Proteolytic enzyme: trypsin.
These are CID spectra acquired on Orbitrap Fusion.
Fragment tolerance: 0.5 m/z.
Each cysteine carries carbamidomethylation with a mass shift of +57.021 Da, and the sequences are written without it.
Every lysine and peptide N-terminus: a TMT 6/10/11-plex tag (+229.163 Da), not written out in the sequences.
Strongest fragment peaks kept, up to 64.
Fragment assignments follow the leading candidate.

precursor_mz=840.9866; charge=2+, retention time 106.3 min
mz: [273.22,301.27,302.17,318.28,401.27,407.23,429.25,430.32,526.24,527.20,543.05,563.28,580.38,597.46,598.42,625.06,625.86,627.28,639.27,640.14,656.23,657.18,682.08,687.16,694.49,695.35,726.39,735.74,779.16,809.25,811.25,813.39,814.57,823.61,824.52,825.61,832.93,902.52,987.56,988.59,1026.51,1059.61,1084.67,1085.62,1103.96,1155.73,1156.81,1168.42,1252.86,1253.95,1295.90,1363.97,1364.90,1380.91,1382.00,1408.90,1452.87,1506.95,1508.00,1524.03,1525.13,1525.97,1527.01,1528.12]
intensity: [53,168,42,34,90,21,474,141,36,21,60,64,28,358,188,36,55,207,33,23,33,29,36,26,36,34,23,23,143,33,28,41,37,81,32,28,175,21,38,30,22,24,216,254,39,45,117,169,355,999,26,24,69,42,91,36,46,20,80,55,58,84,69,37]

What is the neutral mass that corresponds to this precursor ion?
From (m/z − 1.00728) × 2 we get 1679.959 Da.

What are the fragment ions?
597.46 y5; 726.39 y6 +E; 987.56 y8 +FN; 1155.73 y10 +PA; 1252.86 y11 +P; 627.28 y11 2+; 1380.91 y12 +Q; 301.27 b1 +A; 429.25 b2 +Q; 526.24 b3 +P; 694.49 b5 +PA; 1084.67 b8 +FNE; 1506.95 b12; 580.38 y5-NH3; 273.22 a1; 401.27 a2; 823.61 b6-H2O or y7-NH3; 832.93 parent-NH3 2+; 430.32 b2 13C; 598.42 y5 13C; 988.59 y8 13C

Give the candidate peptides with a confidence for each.
AQPPAFNEPLIVR (0.99)

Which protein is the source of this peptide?
Developmentally-regulated GTP-binding protein 2 (PAPYR_3672, A0ABQ8UM67), residues 255 to 267.

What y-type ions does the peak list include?
y5, y6, y8, y10, y11 and y12.